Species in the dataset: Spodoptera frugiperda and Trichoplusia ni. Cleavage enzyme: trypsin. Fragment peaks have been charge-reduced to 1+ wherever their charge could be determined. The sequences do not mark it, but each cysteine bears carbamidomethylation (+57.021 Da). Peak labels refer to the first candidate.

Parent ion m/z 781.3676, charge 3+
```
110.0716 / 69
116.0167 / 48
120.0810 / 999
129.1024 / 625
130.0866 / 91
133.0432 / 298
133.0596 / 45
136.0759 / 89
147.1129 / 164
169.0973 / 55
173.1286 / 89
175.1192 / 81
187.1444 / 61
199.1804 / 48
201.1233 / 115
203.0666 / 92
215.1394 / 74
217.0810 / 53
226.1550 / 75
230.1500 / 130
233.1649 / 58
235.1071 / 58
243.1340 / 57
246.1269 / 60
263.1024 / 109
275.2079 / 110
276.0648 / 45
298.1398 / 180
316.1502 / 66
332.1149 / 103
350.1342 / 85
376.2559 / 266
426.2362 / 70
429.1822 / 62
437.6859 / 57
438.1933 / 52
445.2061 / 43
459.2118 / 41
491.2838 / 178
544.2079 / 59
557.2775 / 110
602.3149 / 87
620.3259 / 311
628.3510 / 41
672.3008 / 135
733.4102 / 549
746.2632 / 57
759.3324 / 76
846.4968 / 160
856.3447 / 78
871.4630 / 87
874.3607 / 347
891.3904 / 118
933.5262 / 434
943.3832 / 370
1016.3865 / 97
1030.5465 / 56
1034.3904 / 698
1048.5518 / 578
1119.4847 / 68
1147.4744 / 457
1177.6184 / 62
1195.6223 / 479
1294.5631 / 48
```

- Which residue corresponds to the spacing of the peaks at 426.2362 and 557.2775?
  It works out to 131.0413, which fits methionine (M) (residue mass 131.0405).

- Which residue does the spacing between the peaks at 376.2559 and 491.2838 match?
  The gap equals 115.0279 and corresponds to aspartate (D), which has a residue mass of 115.0269.

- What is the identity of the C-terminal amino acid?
  Lysine, written K.

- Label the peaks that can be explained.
  120.0810 -> imm F; 129.1024 -> y1-H2O; 130.0866 -> y1-NH3; 133.0432 -> imm C(cam); 147.1129 -> y1; 169.0973 -> int. PA; 173.1286 -> int. SL-CO; 201.1233 -> int. SL; 203.0666 -> int. DS; 215.1394 -> int. IE-CO; 217.0810 -> int. DT; 226.1550 -> b2; 230.1500 -> int. TK; 235.1071 -> int. FD-CO; 243.1340 -> int. IE; 263.1024 -> int. FD; 275.2079 -> y2; 276.0648 -> int. DC; 298.1398 -> int. PAE; 316.1502 -> int. DSL; 350.1342 -> int. FDS; 376.2559 -> y3; 426.2362 -> b4; 429.1822 -> int. PAEM; 437.6859 -> b8(2+); 459.2118 -> int. IEDT; 491.2838 -> y4; 544.2079 -> int. PAEMD; 557.2775 -> b5; 602.3149 -> y5-H2O; 620.3259 -> y5; 672.3008 -> b6; 733.4102 -> y6; 759.3324 -> b7; 846.4968 -> y7; 856.3447 -> b8-H2O; 874.3607 -> b8; 933.5262 -> y8; 1016.3865 -> b9-H2O; 1030.5465 -> y9-H2O; 1034.3904 -> b9; 1048.5518 -> y9; 1119.4847 -> a10; 1147.4744 -> b10; 1177.6184 -> y10-H2O; 1195.6223 -> y10

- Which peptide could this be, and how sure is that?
    KPAEMDSDCLFDSLIEDTKK | almost certain